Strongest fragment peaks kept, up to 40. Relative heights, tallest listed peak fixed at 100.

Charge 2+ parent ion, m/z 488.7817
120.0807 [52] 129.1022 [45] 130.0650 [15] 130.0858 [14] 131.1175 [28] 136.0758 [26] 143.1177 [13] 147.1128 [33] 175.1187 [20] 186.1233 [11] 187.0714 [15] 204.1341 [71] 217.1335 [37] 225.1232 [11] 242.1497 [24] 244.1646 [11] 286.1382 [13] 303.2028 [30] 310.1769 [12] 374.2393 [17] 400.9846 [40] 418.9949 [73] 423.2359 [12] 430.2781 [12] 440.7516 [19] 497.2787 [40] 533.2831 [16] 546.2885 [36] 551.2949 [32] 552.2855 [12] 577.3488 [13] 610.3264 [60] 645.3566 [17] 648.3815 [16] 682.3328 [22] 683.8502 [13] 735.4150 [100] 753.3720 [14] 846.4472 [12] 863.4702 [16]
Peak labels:
175.12  y1
430.28  y4
577.35  y5
648.38  y6
735.42  y7
863.47  y8
242.15  b2
846.45  y8-NH3
423.24  y8-H2O(2+)
225.12  b2-NH3
120.08  immonium F
Candidate: IQSAFAALR
Probability correct: 99%
Other candidates: none
Modifications: none; Elemental formula: C44H73N13O12; Intensity explained: 27%; Measured neutral mass: 975.549 Da

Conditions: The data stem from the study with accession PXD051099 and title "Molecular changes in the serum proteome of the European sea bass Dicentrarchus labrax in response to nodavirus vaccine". The sample was taken from Dicentrarchus labrax. Digestion enzyme: trypsin. The mass spectrometer used for acquisition was Orbitrap Exploris 480.